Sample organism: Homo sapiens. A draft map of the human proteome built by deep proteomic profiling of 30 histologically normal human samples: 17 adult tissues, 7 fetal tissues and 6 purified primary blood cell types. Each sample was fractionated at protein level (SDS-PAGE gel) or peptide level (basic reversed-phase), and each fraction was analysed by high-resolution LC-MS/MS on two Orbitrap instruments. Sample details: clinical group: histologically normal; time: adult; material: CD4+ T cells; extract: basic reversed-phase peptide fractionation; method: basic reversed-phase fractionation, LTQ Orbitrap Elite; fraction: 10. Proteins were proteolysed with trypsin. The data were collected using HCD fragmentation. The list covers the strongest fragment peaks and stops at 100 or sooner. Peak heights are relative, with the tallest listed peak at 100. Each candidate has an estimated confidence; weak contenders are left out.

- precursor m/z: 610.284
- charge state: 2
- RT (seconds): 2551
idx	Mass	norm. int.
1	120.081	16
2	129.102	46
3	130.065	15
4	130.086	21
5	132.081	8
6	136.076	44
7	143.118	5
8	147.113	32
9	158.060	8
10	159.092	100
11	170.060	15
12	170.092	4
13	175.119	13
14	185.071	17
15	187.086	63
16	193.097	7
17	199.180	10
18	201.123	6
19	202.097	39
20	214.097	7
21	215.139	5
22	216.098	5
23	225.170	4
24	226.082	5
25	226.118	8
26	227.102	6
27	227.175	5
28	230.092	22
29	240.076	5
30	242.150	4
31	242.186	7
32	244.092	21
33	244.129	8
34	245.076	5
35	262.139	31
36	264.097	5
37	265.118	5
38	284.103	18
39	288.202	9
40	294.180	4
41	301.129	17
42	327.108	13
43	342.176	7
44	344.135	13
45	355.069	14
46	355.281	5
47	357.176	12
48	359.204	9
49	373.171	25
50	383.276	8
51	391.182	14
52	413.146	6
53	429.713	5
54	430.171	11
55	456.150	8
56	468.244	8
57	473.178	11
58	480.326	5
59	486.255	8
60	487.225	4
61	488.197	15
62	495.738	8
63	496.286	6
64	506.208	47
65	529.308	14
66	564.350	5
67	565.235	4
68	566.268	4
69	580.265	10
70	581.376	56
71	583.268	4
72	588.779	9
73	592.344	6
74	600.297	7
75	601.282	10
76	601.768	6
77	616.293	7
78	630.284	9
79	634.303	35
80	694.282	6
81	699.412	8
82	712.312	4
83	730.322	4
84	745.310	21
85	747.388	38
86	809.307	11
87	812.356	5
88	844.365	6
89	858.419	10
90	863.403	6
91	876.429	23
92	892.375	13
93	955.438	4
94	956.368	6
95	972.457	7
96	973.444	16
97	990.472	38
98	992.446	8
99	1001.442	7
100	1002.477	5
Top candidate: (+43.01)-WNELKDEDK
Reliability: firm
Formula: C52H78N14O20 | Monoisotopic mass: 1218.5517 Da | Intensity explained: 52% | Species: Homo sapiens | Measured neutral mass: 1218.553 Da | Residues whose order the peaks leave open: none
Fragment ions: 129.102 -> y1-H2O, 130.086 -> y1-NH3, 147.113 -> y1, 159.092 -> immonium W, 202.097 -> a1, 216.098 -> internal NE-CO, 226.082 -> internal NE-H2O, 230.092 -> b1, 242.186 -> internal LK, 244.092 -> internal NE, 244.129 -> y2-H2O, 245.076 -> internal DE, 262.139 -> y2, 327.108 -> b2-NH3, 344.135 -> b2, 357.176 -> internal NEL, 373.171 -> y3-H2O, 391.182 -> y3, 429.713 -> y7-H2O^2, 456.150 -> b3-NH3, 473.178 -> b3, 486.255 -> internal ELKD, 487.225 -> y8-NH3^2, 488.197 -> y4-H2O, 495.738 -> y8^2, 506.208 -> y4, 601.282 -> prec-H2O^2, 601.768 -> prec-NH3^2, 616.293 -> y5-H2O, 634.303 -> y5, 747.388 -> y6, 812.356 -> b6-NH3, 858.419 -> y7-H2O, 876.429 -> y7, 972.457 -> y8-H2O, 973.444 -> y8-NH3, 990.472 -> y8